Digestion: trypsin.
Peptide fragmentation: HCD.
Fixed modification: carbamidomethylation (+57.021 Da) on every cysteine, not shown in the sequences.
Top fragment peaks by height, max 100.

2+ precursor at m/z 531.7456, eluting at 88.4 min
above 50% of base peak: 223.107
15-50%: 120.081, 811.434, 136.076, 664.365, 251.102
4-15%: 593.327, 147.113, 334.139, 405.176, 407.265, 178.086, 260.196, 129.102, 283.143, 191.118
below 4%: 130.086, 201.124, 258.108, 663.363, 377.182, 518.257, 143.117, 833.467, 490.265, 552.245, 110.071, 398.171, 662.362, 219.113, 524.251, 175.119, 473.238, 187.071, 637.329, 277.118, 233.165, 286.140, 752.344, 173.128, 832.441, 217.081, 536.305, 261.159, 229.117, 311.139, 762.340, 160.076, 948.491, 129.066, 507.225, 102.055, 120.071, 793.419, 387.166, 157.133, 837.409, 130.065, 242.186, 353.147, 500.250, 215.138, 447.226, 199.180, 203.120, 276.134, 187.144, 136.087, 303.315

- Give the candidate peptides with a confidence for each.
  FYDFDDIK
Match probability: 0.98
Runners-up: none found

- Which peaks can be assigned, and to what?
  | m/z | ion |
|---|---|
| 120.081 | imm(F) |
| 136.076 | imm(Y) |
| 147.113 | y1 |
| 260.196 | y2 |
| 129.102 | y1-H2O |
| 283.143 | a2 |
| 130.086 | y1-NH3 |
| 398.171 | a3 |
| 752.344 | y6 |
| 311.139 | b2 |
| 242.186 | y2-H2O |

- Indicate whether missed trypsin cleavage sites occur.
  None were missed.

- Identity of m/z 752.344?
  At m/z 752.344 the ion is y6, which denotes the last 6 residues (DFDDIK), charge 1+.

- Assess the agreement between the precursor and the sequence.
  Referenced to the computed m/z of 531.7426, the error is +5.7 ppm.